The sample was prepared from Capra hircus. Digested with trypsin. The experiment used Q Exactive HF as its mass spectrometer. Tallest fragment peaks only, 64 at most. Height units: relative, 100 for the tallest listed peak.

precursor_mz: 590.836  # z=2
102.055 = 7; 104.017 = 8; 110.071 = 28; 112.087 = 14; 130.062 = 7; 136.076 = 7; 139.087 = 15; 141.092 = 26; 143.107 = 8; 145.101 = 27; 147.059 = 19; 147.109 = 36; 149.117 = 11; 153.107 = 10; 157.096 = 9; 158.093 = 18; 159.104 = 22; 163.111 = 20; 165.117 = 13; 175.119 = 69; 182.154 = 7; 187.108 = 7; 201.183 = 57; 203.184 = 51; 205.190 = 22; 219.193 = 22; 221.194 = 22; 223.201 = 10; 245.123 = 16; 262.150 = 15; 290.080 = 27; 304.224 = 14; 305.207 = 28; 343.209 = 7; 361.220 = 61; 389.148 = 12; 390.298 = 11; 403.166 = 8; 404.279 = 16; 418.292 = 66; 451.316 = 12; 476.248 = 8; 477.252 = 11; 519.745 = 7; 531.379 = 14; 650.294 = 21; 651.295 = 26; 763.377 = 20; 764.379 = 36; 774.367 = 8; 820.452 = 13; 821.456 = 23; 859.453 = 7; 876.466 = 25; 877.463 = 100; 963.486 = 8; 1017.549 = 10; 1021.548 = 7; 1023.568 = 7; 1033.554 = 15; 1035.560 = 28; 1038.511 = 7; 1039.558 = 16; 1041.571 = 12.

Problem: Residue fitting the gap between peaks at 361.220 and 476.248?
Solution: Taking the difference yields 115.028, in agreement with aspartate (D), residue mass 115.027.

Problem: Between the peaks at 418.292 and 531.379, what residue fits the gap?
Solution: The gap equals 113.087 and corresponds to leucine or isoleucine (L/I), which has a residue mass of 113.084.

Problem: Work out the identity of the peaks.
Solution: 175.12 = y1 +R, 262.15 = y2 +S, 361.22 = y3 +V, 476.25 = y4 +D, 650.29 = y5 +C(+71.04), 763.38 = y6 +I, 418.29 = b1 +(+304.21)-L, 531.38 = b2 +I, 820.45 = b4 +C(+71.04)D, 158.09 = y1-NH3, 245.12 = y2-NH3, 343.21 = y3-H2O, 390.30 = a1, 389.15 = C(+71.04)DV internal, 403.17 = IC(+71.04)D internal, 112.09 = immonium R-NH3

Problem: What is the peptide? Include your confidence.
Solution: (+304.21)-LIC(+71.04)DVSR 90%

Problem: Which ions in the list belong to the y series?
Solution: y1, y2, y3, y4, y5 and y6.

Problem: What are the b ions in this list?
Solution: b1, b2 and b4.

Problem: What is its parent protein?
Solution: Arginine--tRNA ligase, cytoplasmic (RARS1, A0A452FHC1), residues 310 to 316; number of other genes with the same peptide: 4.

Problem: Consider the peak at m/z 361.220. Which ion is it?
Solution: The ion at m/z 361.220 is y3, corresponding to the last 3 residues (VSR), charge 1+.